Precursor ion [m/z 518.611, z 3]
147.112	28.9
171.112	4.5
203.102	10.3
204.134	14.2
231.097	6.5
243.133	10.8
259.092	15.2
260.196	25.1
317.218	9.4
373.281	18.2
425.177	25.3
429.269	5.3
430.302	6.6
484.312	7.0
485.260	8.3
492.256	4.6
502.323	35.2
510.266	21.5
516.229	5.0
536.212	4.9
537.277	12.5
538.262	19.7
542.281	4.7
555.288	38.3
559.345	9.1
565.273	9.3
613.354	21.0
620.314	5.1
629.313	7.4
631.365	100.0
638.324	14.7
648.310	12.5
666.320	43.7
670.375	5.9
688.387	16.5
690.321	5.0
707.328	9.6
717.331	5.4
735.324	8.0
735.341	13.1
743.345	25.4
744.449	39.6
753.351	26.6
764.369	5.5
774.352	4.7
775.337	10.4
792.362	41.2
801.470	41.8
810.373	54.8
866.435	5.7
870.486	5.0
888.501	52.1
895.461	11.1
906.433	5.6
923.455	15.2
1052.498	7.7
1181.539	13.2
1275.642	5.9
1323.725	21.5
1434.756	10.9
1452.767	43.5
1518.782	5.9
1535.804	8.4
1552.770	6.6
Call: TEH[Carbamidomethyl]IQSGLEELIK
Assignment confidence: 0.85
Modifications: carbamidomethylation on H3
Molecular formula: C67H112N18O24
Intensity explained: 77%
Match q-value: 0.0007
Precursor neutral mass: 1552.811 Da
Residues whose order the peaks leave open: none
Annotation:
m/z 631.37: y5
m/z 810.37: b7
m/z 888.50: y8
m/z 666.32: b5
m/z 1452.77: y12
m/z 801.47: y7
m/z 792.36: b7-H2O
m/z 744.45: y6
m/z 502.32: y4
m/z 147.11: y1
m/z 753.35: b6
m/z 425.18: b3
m/z 260.20: y2
m/z 510.27: a4
m/z 1323.73: y11
m/z 613.35: y5-H2O
m/z 538.26: b4
m/z 373.28: y3
m/z 923.46: b8
m/z 259.09: EE internal
m/z 638.32: a5
m/z 1181.54: b10
m/z 735.34: b6-H2O
m/z 648.31: b5-H2O
m/z 895.46: a8
m/z 1434.76: y12-H2O
m/z 243.13: LE internal
m/z 203.10: a2
m/z 565.27: EH[Carbamidomethyl]IQ internal
m/z 485.26: LEEL internal
m/z 1052.50: b9
m/z 484.31: y4-H2O
m/z 231.10: b2
m/z 906.43: b8-NH3
m/z 870.49: y8-H2O
m/z 171.11: GL internal

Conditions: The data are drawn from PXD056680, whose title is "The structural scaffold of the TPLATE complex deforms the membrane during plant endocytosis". The origin of the sample is Arabidopsis thaliana. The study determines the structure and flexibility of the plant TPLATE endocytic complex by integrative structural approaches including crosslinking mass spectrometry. Digestion: trypsin. Peptide fragmentation: HCD.